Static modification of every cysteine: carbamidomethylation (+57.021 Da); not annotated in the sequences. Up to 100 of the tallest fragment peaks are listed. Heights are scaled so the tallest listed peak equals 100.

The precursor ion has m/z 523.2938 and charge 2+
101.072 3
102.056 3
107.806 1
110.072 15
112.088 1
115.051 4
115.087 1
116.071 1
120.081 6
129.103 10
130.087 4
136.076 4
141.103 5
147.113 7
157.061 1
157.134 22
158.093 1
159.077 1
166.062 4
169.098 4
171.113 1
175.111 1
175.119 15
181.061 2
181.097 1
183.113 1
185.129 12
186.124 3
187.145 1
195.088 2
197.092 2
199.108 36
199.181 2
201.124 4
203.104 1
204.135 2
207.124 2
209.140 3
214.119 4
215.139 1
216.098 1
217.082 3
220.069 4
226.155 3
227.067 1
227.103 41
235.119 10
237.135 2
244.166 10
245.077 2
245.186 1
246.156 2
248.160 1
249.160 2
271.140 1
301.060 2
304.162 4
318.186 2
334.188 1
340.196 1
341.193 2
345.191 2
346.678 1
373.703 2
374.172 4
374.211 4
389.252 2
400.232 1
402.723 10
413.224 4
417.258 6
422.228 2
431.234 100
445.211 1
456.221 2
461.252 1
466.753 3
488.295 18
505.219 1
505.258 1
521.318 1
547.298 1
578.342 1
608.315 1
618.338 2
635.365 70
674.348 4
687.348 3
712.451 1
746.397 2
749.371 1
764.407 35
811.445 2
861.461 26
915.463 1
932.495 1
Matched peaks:
175.119  y1
417.258  y2
488.295  y3
635.365  y4
318.186  y4^2+
764.407  y5
861.461  y6
431.234  y6^2+
932.495  y7
466.753  y7^2+
185.129  b2
158.093  y1-NH3
400.232  y2-NH3
618.338  y4-NH3
746.397  y5-H2O
373.703  y5-H2O^2+
422.228  y6-H2O^2+
915.463  y7-NH3
157.134  a2
141.103  AP-CO internal
169.098  AP internal
199.108  PE-CO internal
227.103  PE internal
374.172  PEF internal
445.211  APEF internal
461.252  FAK[GG] internal
687.348  PEFAK[GG] internal
102.056  immonium E
112.088  immonium R-NH3
120.081  immonium F
Likeliest peptide: LAPEFAK[GG]R
Confidence: confident, 99%
Next best: none close
Modifications: a diglycine remnant of ubiquitin on K7
Molecular formula: C47H76N14O13
Matched intensity: 70%
Precursor neutral mass: 1044.573 Da
Order not shown by the fragments: none

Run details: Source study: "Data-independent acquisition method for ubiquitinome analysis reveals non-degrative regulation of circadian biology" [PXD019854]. The sample derives from Homo sapiens. Experimental condition: strain: U2OS; material: cells; treatment: MG132 (proteasome inhibitor); dose: 10 µM; time: 4 h; medium: DMEM with 10% fetal bovine serum; extract: diGly (K-ε-GG) antibody enrichment; fraction: pool P2. Protease: trypsin. The spectra come from Q Exactive, and fragmentation was by HCD.